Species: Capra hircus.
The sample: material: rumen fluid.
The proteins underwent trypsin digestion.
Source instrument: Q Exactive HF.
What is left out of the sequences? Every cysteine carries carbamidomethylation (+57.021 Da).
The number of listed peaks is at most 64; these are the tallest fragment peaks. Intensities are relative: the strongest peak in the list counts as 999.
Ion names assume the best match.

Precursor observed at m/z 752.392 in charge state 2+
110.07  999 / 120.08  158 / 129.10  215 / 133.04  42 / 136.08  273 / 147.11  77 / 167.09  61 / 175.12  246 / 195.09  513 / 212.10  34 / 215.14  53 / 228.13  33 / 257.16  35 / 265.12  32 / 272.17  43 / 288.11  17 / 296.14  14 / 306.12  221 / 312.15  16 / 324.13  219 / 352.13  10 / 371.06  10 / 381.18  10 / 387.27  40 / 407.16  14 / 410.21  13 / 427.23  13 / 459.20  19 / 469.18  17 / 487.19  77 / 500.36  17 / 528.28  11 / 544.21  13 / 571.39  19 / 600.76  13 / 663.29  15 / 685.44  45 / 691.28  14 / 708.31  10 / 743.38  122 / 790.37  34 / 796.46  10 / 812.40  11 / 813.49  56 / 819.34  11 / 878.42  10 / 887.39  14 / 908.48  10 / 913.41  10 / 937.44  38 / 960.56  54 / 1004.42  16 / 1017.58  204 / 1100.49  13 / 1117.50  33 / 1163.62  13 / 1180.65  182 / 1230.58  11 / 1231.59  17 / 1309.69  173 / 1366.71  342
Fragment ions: 110.07 = H immonium, 195.09 = b2, 1366.71 = y12, 136.08 = Y immonium, 175.12 = y1, 306.12 = b3-H2O, 324.13 = b3, 1017.58 = y9, 1180.65 = y10, 1309.69 = y11, 120.08 = F immonium, 743.38 = p-H2O^2, 487.19 = b4, 167.09 = a2, 813.49 = y7, 960.56 = y8, 685.44 = y6, 387.27 = y3, 257.16 = y2-NH3, 1117.50 = b10, 459.20 = a4, 571.39 = y5, 469.18 = b4-H2O, 1231.59 = b11 13C, 500.36 = y4, 1004.42 = b9, 663.29 = a6, 407.16 = internal GEYG, 691.28 = b6, 296.14 = a3, 1163.62 = y10-NH3, 427.23 = internal QNAL, 544.21 = b5, 819.34 = b7, 1230.58 = b11, 796.46 = y7-NH3
Putative IDs:
#1 HGEYGFQNALIVR, very strong
Modifications: none; Chemical formula: C68H102N20O19; Calculated monoisotopic mass: 1502.7630 Da; Backbone bonds with an ion: 12 of 12; Order not fixed by the main ion series: none